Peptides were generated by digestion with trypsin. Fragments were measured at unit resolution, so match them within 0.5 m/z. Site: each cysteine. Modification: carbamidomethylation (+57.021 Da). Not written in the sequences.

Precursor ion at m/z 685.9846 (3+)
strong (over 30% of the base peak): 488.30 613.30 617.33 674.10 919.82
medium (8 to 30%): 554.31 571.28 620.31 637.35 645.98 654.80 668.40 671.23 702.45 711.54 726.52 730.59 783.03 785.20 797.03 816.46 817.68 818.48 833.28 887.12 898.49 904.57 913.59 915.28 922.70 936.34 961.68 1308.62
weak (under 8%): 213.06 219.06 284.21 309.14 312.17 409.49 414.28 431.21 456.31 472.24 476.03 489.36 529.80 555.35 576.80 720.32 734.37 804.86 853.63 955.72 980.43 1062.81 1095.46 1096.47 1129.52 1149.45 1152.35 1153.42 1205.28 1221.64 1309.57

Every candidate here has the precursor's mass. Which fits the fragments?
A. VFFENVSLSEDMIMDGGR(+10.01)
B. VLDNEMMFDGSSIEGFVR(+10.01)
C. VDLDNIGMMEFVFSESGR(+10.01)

B, VLDNEMMFDGSSIEGFVR(+10.01).

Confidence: 0.99
What each peak is:
- y2, 284.21
- y3, 431.21
- y4, 488.30
- y5, 617.33
- y6, 730.59
- y7, 817.68
- y7^2, 409.49
- y8, 904.57
- y9, 961.68
- y16^2, 922.70
- b2, 213.06
- b5, 571.28
- b6, 702.45
- b7, 833.28
- b8, 980.43
- b9, 1095.46
- b10, 1152.35
- b10^2, 576.80
- b11^2, 620.31
- b13^2, 720.32
- b14^2, 785.20
- b16^2, 887.12
- b17^2, 936.34
- y10-18^2, 529.80
- y13-18^2, 734.37
- y16-18^2, 913.59
- b5-17, 554.31
- b7-17, 816.46
- b11-18, 1221.64
- b12-18, 1308.62
- b12-18^2, 654.80
- b13-18^2, 711.54
- y4 13C, 489.36
- b5-17 13C, 555.35
- b9 13C, 1096.47
- b10 13C, 1153.42